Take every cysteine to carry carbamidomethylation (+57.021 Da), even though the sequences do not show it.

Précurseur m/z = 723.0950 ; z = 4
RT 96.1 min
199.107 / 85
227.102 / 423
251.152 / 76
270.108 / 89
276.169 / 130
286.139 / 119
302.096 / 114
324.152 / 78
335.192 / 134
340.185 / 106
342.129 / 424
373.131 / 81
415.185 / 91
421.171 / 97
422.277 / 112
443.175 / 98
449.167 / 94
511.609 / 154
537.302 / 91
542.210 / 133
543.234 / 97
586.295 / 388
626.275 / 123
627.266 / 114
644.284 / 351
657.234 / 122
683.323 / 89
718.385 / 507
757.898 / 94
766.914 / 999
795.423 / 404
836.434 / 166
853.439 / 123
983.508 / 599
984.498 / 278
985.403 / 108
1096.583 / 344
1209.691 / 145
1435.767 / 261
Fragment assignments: 335.192 y3; 586.295 y6; 836.434 y8; 983.508 y9; 1096.583 y10; 1209.691 y11; 1435.767 y13; 718.385 y13++; 766.914 y14++; 511.609 y14+++; 795.423 y15++; 286.139 b3; 415.185 b4; 543.234 b5; 644.284 b6; 985.403 b9; 757.898 y14-H2O++; 626.275 b6-H2O; 627.266 b6-NH3; 199.107 internal-TP; 227.102 internal-PE; 270.108 internal-DGP; 302.096 internal-GDE; 324.152 internal-PPE; 340.185 internal-PEL; 342.129 internal-PED; 373.131 internal-DEQ; 443.175 internal-TPED; 542.210 internal-PEDAE; 657.234 internal-PEDAED
Plausible peptides:
#1 IGDEQTPEDAEDGPPELLFIHGGHTSK - firm
Mods: none
Calculated monoisotopic mass: 2888.3464 Da
Explained intensity: 86%
Bond coverage: 14 of 26
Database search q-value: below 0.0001
Protein match: Histone-binding protein RBBP4-like N-terminal domain-containing protein (CHLRE_12g523200v5, A8J5R1)
Location: 351-377
Precursor neutral mass: 2888.351 Da

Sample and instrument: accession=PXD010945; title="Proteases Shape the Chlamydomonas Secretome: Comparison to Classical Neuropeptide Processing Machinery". Biological source: Chlamydomonas reinhardtii. Conditions of this sample: material: soluble secretome of mating gametes; extract: SDS-PAGE gel slice, tryptic digest. The peptides come from proteins digested with trypsin. MS used: Orbitrap Fusion.